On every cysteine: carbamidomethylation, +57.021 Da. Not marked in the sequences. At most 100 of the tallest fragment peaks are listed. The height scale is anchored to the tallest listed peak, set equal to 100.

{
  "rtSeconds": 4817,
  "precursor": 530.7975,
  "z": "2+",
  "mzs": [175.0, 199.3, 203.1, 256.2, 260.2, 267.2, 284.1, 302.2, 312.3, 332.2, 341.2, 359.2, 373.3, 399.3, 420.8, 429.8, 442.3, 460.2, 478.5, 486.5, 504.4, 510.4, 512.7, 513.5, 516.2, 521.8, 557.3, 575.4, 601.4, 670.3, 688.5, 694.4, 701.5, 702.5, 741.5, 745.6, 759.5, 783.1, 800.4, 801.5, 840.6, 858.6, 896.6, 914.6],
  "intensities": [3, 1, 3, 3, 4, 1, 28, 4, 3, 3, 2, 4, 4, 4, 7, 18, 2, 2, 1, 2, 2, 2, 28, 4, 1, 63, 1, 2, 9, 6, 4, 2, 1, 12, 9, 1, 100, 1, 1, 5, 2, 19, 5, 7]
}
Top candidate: DSVGTDIILK
P(correct): 99%
PTMs: none; Formula: C46H81N11O17; Monoisotopic mass: 1059.5812 Da; Precursor mass error: -0.7 ppm; Protein's organism: Bacillus subtilis; Order not shown by the fragments: D1-S2
Peak identities: y7 (759.5) | precursor-18^2 (521.8) | b3-18 (284.1) | y8 (858.6) | y8^2 (429.8) | y6 (702.5) | y5 (601.4) | y7-18 (741.5) | y8-18^2 (420.8) | b9 (914.6) | b7-18 (670.3) | b9-18 (896.6) | b8 (801.5) | y2 (260.2) | b3 (302.2) | b4 (359.2) | b7 (688.5) | y3 (373.3) | b2 (203.1) | a2 (175.0) | b5 (460.2) | y8-18 (840.6) | b6 (575.4) | y4 (486.5) | b5-18 (442.3) | b4-18 (341.2) | b6-18 (557.3)

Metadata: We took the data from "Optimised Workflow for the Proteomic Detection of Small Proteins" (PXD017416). The analysed material came from Bacillus subtilis subsp. subtilis str. 168. Sample details: strain: 168 trp+; material: cells; extract: trypsin digest; method: LTQ Orbitrap Elite, CID. The enzyme used for digestion was trypsin. The fragments were produced by CID. Fragments were measured at unit resolution, so match them within 0.5 m/z.